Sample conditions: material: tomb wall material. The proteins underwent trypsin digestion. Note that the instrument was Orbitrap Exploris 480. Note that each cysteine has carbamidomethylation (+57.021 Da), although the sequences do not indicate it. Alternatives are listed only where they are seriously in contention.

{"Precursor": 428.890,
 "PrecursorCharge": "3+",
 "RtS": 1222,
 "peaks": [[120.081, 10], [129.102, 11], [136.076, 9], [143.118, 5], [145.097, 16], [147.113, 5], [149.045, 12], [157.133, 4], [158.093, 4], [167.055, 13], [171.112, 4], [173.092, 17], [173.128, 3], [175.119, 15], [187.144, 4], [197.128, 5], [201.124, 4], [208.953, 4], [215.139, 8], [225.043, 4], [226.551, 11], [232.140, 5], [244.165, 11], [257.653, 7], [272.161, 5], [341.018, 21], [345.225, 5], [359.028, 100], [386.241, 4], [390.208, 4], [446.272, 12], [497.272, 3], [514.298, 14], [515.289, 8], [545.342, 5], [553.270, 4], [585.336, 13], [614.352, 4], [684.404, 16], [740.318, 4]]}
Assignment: LHGSDTEVTIGR (0.90)
Chemical formula: C53H89N17O20; Calculated mass: 1283.6470 Da; Matched intensity: 12%; Bonds covered: 5 of 11; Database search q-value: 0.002; Measured neutral mass: 1283.648 Da; Order not fixed by the main ion series: L1-E7
Peak identities:
- y1, 175.119
- y4, 446.272
- y2, 232.140
- y5, 545.342
- y3, 345.225
- b7, 740.318
- y1-NH3, 158.093